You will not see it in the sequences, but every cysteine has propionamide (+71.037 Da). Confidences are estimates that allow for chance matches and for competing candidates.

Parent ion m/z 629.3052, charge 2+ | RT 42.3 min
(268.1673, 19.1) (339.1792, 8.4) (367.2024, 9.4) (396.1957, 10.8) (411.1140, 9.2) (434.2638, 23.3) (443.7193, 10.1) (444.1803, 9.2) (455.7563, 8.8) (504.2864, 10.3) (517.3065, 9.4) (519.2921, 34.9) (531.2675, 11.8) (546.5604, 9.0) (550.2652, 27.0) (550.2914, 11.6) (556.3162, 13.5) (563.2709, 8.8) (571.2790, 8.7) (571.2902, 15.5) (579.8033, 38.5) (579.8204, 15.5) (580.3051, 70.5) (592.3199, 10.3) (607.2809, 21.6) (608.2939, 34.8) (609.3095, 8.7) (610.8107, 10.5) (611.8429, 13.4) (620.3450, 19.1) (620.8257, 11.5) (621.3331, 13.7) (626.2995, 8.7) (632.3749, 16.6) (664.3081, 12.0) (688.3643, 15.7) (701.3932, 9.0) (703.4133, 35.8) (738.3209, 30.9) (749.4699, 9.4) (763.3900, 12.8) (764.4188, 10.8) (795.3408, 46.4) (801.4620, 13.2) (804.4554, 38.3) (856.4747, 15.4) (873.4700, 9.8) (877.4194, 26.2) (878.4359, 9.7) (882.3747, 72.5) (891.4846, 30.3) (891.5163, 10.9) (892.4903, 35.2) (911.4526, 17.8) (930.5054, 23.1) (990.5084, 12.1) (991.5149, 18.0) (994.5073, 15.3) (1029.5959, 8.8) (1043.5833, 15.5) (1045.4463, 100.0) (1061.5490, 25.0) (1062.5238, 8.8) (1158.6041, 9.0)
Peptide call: LVYSGMGPDYR, near certain, 99%
Modified residues: none | Chemical formula: C56H84N14O17S | Calculated monoisotopic mass: 1256.5860 Da | Mass error: +7.9 ppm | Bonds covered: 6 of 10 | Organism: Homo sapiens | Observed mass: 1256.596 Da
Peak labels: 550.2652 -> y4 | 607.2809 -> y5 | 738.3209 -> y6 | 795.3408 -> y7 | 882.3747 -> y8 | 1045.4463 -> y9

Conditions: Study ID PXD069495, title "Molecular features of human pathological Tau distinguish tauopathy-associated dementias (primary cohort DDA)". The material is from Homo sapiens. Enzyme used for proteolysis: trypsin. MS instrument: timsTOF Pro.